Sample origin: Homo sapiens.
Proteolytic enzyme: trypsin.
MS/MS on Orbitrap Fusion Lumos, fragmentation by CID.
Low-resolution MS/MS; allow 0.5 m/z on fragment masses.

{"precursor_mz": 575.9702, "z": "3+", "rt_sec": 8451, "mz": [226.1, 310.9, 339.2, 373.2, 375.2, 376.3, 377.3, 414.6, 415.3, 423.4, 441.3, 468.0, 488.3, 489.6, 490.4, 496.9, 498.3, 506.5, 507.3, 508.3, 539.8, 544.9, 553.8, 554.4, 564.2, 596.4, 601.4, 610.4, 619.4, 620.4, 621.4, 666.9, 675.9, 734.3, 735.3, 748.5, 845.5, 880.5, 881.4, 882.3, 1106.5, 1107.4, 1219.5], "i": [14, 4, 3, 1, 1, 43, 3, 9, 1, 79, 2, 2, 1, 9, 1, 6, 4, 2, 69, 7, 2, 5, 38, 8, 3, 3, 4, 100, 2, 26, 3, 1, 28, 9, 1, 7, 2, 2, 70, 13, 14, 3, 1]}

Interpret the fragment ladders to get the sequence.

Charge 3+ and m/z 575.9702 put the neutral mass of the precursor at 1724.889 Da.

Starting from water plus a proton (19.018), the y series reads from the C-terminus:
y1 376.3: +357.3 = K(+229.16)
y2 507.3: +131.0 = M
y3 620.4: +113.1 = L/I
y4 748.5: +128.1 = Q
y5 845.5: +97.0 = P
Whole peptide (MH+) minus the last y ion: 880.4 = a gap (residues unknown)

With a proton (1.007) as the starting point, the b ladder from the N-terminus reads:
b2 488.3: +487.3 = maybe E + E, after taking off the terminal +229.16
b4 734.3: +246.0 = maybe D + M, or F + V, or M(+15.99) + V; order not shown
b5 881.4: +147.1 = F
b7 1106.5: +225.1 = maybe P + Q; order not shown
b8 1219.5: +113.0 = L/I
What remains between the final b ion and the whole peptide (MH+, less water)? 488.4 = maybe K(+229.16) + M; order not shown

Putting the steps together: [487.3 Da][246.0 Da]FPQLMK[+229.1629]. This is not a full sequence. Any L could be I.

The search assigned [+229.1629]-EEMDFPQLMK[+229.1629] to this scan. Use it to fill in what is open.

- [+229.1629]-EE: calculated 487.248, observed 487.3
- MD: calculated 246.067, observed 246.0
Whole peptide: calculated 1724.888 Da, measured 1724.889.

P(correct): 0.99
Peak assignments: 610.4 (b8(2+)); 423.4 (y5(2+)); 881.4 (b5); 507.3 (y2); 376.3 (y1); 553.8 (b7(2+)); 675.9 (b9(2+)); 620.4 (y3); 1106.5 (b7); 882.3 (b5 13C); 734.3 (b4); 489.6 (b6(2+)); 554.4 (y7(2+)); 508.3 (y2 13C); 748.5 (y4); 496.9 (y6(2+)); 544.9 (b7-H2O(2+)); 310.9 (y3(2+)); 1107.4 (b7 13C); 377.3 (y1 13C); 621.4 (y3 13C); 845.5 (y5); 488.3 (b2); 735.3 (b4 13C); 1219.5 (b8)